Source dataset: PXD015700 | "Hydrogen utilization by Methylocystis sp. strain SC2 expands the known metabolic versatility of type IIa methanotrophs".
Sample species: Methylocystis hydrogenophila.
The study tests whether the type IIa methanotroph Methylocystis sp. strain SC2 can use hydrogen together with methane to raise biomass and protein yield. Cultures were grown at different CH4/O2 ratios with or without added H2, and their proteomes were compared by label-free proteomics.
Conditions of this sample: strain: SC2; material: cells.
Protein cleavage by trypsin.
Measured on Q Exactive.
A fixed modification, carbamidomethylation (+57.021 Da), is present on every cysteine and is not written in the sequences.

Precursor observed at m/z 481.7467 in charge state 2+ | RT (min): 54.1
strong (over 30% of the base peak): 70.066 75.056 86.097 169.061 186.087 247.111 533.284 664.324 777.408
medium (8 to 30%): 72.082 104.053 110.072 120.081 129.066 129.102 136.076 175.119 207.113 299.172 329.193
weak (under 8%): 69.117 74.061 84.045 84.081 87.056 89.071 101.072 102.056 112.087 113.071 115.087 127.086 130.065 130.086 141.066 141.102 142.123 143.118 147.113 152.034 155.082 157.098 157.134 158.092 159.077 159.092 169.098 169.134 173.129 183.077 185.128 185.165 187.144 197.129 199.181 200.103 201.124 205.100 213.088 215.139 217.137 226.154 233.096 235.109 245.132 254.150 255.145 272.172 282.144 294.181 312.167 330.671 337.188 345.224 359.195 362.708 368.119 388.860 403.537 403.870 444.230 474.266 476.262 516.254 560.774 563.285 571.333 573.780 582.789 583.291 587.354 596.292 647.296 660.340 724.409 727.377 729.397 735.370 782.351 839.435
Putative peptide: GQIMGFGPR
Certainty: 99%
Molecular formula: C42H67N13O11S; Theoretical neutral mass: 961.4804 Da; Precursor error: -1.6 ppm; Backbone bonds with an ion: 7 of 8; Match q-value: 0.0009; Neutral mass: 961.479 Da
Interpreted peaks:
* 175.119 = y1
* 272.172 = y2
* 329.193 = y3
* 476.262 = y4
* 533.284 = y5
* 664.324 = y6
* 777.408 = y7
* 186.087 = b2
* 299.172 = b3
* 255.145 = y2-17
* 312.167 = y3-17
* 516.254 = y5-17
* 647.296 = y6-17
* 169.061 = b2-17
* 282.144 = b3-17
* 158.092 = a2
* 127.086 = int. GP-28
* 155.082 = int. GP
* 217.137 = int. IM-28
* 245.132 = int. IM
* 70.066 = imm. P
* 84.045 = imm. Q-17
* 86.097 = imm. L/I
* 101.072 = imm. Q
* 104.053 = imm. M
* 112.087 = imm. R-17
* 120.081 = imm. F